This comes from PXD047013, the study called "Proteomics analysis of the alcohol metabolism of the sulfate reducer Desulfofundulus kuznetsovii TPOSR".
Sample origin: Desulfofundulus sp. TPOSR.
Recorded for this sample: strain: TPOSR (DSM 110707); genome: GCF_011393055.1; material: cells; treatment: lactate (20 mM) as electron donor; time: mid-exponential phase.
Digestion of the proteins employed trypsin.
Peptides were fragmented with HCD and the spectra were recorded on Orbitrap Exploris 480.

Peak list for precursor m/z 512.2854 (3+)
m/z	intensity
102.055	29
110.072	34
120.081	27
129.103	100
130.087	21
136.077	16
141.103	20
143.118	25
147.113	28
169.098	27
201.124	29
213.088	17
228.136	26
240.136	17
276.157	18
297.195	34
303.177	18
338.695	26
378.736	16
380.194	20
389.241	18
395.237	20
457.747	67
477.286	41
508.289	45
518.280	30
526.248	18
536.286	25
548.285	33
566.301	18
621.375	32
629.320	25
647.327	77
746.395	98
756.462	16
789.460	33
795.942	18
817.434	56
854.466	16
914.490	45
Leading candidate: IKHEIPAVEELEK (very likely)
PTMs: none
Mass error: -3.8 ppm
Bond coverage: 9 of 12
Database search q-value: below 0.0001
Source protein: Dissimilatory sulfite reductase alpha subunit (SAMN02745219_00872, A0A1M6D9M2)
Observed mass: 1533.834 Da
Residues whose order the peaks leave open: I1-E4
Peak assignments: 147.113 = y1; 276.157 = y2; 389.241 = y3; 518.280 = y4; 647.327 = y5; 746.395 = y6; 817.434 = y7; 914.490 = y8; 457.747 = y8^2; 508.289 = b4; 621.375 = b5; 789.460 = b7; 395.237 = b7^2; 129.103 = y1-H2O; 130.087 = y1-NH3; 629.320 = y5-H2O; 141.103 = internal PA-CO; 169.098 = internal PA; 380.194 = internal HEI; 102.055 = Imm-E; 110.072 = Imm-H